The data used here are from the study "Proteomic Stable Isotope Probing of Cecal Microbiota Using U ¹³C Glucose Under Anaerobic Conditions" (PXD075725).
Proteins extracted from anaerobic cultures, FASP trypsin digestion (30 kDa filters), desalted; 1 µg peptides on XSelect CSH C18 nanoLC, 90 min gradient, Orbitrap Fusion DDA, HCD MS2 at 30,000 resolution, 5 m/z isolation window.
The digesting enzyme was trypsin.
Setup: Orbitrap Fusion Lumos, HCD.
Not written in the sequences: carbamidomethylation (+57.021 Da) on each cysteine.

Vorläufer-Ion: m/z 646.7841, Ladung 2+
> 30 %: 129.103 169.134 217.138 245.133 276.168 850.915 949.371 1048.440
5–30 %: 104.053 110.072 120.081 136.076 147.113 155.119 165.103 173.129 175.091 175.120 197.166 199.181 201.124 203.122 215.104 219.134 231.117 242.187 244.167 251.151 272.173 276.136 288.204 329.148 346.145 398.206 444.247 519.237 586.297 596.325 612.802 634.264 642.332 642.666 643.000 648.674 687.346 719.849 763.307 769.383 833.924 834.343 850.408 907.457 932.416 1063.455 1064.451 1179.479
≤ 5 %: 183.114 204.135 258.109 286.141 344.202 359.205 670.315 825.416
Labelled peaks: 175.120 is y1; 272.173 is y2; 359.205 is y3; 519.237 is y4; 634.264 is y5; 763.307 is y6; 834.343 is y7; 949.371 is y8; 1048.440 is y9; 1179.479 is y10; 245.133 is b2; 344.202 is b3; 217.138 is a2; 286.141 is int(VDA); 346.145 is int(MVD); 104.053 is M immonium
Possible identities:
1. IMVDAEN[Deamidated]CSPR | 0.99
Mods: deamidation on N7; Calculated mass: 1291.5537 Da; Backbone bonds with an ion: 10 of 10; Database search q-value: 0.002; Measured neutral mass: 1291.554 Da; Stretches of unproven order: none